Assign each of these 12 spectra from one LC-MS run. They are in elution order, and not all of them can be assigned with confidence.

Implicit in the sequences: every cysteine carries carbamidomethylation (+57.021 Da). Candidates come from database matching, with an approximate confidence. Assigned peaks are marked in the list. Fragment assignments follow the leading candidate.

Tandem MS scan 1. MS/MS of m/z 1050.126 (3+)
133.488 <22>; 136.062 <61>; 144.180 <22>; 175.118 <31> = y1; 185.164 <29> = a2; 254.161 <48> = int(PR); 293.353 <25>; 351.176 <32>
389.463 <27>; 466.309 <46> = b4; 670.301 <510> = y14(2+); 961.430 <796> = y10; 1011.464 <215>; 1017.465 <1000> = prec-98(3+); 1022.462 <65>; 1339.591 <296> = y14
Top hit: LVPRPGS[Phospho]GSSSGSSNSGSQPGSHPGSQSGSGER (long shot); else LVPRPGSGS[Phospho]SSGSSNSGSQPGSHPGSQSGSGER (long shot); else LVPRPGSGSS[Phospho]SGSSNSGSQPGSHPGSQSGSGER (long shot); else LVPRPGSGSSS[Phospho]GSSNSGSQPGSHPGSQSGSGER (long shot)

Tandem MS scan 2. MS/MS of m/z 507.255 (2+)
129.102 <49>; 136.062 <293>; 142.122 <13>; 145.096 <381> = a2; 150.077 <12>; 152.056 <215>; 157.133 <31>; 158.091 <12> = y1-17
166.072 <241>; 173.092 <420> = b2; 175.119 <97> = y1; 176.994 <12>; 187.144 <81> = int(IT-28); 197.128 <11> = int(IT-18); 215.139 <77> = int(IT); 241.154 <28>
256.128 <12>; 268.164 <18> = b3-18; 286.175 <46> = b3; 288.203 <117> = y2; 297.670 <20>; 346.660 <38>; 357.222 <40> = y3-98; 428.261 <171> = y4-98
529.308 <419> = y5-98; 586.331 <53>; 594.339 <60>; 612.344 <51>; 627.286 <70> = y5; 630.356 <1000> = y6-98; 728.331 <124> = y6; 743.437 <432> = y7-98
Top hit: TAITTAS[Phospho]IR (near certain)

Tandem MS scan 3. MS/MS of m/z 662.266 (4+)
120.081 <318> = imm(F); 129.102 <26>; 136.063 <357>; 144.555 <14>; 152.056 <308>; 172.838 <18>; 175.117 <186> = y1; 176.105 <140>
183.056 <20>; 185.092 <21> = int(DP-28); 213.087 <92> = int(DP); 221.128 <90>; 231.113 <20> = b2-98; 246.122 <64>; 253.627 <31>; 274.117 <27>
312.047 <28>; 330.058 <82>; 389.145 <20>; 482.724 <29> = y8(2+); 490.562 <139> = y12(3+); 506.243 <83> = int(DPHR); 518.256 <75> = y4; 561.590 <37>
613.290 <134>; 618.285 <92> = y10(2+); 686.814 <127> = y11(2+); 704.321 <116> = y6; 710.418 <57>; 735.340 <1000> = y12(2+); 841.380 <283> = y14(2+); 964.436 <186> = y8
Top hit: FT[Phospho]GSFDDDPDPHRDPYGEEVDR (toss-up); else FTGS[Phospho]FDDDPDPHRDPYGEEVDR (toss-up)

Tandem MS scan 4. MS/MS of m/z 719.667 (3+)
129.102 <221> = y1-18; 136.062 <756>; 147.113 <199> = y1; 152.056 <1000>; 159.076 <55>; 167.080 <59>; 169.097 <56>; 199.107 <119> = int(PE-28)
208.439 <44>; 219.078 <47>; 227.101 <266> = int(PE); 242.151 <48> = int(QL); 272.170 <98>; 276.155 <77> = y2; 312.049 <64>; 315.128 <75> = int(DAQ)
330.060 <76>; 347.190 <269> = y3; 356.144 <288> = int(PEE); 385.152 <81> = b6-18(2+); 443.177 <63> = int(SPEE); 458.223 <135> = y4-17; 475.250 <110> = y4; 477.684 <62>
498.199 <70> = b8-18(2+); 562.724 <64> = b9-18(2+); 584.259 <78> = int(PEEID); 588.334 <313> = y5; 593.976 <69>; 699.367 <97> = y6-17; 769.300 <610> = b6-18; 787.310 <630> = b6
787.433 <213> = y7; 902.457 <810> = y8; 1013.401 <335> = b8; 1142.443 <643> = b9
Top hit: ARQY[Phospho]TSPEEIDAQLQAEK (near certain)

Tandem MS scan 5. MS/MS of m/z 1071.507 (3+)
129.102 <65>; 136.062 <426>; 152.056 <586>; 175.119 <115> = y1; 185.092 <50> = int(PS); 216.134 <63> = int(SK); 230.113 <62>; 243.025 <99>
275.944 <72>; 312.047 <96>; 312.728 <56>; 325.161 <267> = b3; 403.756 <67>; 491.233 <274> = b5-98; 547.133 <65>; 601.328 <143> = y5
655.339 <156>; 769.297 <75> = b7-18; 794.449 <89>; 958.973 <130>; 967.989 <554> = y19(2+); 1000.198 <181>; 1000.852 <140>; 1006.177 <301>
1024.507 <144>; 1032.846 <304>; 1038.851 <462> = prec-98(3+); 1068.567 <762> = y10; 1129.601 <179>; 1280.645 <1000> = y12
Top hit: [Gln->pyro-Glu]-QGRPS[Phospho]PTS[Phospho]PVKPSSPASKPDGPAELPLTDR (long shot); else [Gln->pyro-Glu]-QGRPS[Phospho]PT[Phospho]SPVKPSSPASKPDGPAELPLTDR (long shot); else [Gln->pyro-Glu]-QGRPS[Phospho]PTSPVKPSS[Phospho]PASKPDGPAELPLTDR (long shot)

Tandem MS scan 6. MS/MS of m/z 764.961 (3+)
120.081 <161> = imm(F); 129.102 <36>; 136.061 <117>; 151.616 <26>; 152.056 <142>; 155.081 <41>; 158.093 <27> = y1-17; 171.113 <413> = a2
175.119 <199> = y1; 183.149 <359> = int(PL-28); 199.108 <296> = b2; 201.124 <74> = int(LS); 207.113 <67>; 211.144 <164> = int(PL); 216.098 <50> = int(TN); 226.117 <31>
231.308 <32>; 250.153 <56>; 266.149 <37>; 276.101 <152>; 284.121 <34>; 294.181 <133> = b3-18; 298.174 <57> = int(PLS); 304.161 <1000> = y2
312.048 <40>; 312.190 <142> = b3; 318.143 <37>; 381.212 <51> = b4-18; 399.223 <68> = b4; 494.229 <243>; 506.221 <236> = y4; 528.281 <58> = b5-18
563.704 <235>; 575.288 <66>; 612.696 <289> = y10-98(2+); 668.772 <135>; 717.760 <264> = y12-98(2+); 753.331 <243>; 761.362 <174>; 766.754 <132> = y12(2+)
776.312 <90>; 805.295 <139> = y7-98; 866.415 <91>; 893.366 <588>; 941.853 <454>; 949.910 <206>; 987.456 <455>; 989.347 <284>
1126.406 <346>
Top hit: TPLSFTNPLHS[Phospho]DDS[Phospho]DSDER (near certain)

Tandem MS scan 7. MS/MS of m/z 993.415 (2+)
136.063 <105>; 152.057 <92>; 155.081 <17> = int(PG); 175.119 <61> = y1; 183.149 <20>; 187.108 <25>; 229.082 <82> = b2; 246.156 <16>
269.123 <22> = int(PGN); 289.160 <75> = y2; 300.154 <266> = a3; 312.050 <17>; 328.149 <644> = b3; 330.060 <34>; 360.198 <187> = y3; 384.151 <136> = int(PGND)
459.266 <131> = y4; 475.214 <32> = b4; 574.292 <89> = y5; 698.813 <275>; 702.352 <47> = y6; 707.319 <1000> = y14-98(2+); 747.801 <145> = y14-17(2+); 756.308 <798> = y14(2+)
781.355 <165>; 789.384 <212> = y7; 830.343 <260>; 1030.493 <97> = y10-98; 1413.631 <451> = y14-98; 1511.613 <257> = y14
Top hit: [Acetyl]-ADVFPGNDS[Phospho]TASQDVANR (likely); else [Acetyl]-ADVFPGNDST[Phospho]ASQDVANR (long shot)

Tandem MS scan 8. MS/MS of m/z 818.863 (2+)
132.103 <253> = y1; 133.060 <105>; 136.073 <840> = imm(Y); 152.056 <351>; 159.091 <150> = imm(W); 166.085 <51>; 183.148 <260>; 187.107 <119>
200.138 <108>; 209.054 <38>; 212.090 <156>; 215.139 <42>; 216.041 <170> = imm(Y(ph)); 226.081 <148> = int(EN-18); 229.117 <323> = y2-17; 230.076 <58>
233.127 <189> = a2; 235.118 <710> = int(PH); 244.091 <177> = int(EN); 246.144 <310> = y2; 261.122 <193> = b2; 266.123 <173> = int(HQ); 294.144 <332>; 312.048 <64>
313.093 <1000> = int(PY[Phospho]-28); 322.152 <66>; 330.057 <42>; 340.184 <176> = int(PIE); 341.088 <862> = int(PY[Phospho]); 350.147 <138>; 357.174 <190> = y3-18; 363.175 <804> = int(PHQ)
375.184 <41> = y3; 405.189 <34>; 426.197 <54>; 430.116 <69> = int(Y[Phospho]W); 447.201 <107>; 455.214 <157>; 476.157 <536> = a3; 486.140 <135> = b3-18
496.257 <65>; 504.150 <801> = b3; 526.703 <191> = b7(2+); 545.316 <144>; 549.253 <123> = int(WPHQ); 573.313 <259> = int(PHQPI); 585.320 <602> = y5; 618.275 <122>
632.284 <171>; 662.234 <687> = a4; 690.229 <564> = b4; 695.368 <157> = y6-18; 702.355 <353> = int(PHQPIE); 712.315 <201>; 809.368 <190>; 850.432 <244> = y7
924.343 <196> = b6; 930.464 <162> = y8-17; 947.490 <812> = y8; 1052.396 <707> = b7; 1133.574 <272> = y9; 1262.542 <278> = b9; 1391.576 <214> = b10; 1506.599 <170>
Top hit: YPY[Phospho]WPHQPIENL (toss-up); else Y[Phospho]PYWPHQPIENL (toss-up)

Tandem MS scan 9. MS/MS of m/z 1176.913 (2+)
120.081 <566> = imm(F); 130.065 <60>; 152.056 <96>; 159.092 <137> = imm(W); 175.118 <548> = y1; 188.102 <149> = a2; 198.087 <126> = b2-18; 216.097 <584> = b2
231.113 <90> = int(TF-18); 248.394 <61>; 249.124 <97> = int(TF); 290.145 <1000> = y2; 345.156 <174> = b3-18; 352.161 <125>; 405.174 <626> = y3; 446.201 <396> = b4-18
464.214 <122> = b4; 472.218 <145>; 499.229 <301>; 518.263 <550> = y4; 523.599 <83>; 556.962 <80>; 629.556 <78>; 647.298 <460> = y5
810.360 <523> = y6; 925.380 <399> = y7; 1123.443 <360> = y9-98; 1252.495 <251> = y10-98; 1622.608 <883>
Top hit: NTFTAWS[Phospho]DEES[Phospho]DYEIDDR (very likely)

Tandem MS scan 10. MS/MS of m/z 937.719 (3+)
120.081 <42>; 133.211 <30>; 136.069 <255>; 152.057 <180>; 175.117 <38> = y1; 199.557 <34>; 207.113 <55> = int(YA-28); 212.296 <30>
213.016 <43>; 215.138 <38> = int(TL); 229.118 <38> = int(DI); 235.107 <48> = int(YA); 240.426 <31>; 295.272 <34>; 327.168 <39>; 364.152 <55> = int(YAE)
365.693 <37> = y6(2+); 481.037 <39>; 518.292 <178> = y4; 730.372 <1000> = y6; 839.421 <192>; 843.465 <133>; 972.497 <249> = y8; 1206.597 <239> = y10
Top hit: S[Phospho]HLSESCSIES[Phospho]DIYAEIPDETLR (long shot); else S[Phospho]HLSESCS[Phospho]IESDIYAEIPDETLR (long shot); else S[Phospho]HLSES[Phospho]CSIESDIYAEIPDETLR (long shot); else S[Phospho]HLS[Phospho]ESCSIESDIYAEIPDETLR (long shot)

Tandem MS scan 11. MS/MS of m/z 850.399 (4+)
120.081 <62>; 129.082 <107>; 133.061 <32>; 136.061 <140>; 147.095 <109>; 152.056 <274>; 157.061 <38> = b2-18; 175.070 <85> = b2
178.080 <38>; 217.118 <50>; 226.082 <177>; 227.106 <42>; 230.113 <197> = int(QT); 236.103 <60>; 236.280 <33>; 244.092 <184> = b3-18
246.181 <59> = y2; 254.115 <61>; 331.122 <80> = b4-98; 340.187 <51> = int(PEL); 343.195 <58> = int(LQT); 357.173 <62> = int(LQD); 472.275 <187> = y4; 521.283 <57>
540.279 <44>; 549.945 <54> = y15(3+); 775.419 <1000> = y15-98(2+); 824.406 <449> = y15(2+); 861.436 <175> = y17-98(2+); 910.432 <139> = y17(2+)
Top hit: SSSS[Phospho]PELQTLQDILGDPGDKADVGRLS[Phospho]PEVK (long shot); else SSS[Phospho]SPELQTLQDILGDPGDKADVGRLS[Phospho]PEVK (long shot); else SSSSPELQT[Phospho]LQDILGDPGDKADVGRLS[Phospho]PEVK (long shot)

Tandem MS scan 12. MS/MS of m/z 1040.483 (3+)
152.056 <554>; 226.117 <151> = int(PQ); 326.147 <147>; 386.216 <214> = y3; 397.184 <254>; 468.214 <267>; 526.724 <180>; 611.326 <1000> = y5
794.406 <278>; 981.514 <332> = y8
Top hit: VADPVDSSNLDTCGSIS[Phospho]QVIEQLPQPNR (long shot); else VADPVDSSNLDTCGS[Phospho]ISQVIEQLPQPNR (long shot); else VADPVDS[Phospho]SNLDTCGSISQVIEQLPQPNR (long shot); else VADPVDSS[Phospho]NLDTCGSISQVIEQLPQPNR (long shot)

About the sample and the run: Derived from Homo sapiens. Sample details: material: cancer cell line. Cleavage enzyme: trypsin. Data were collected on Q Exactive Plus.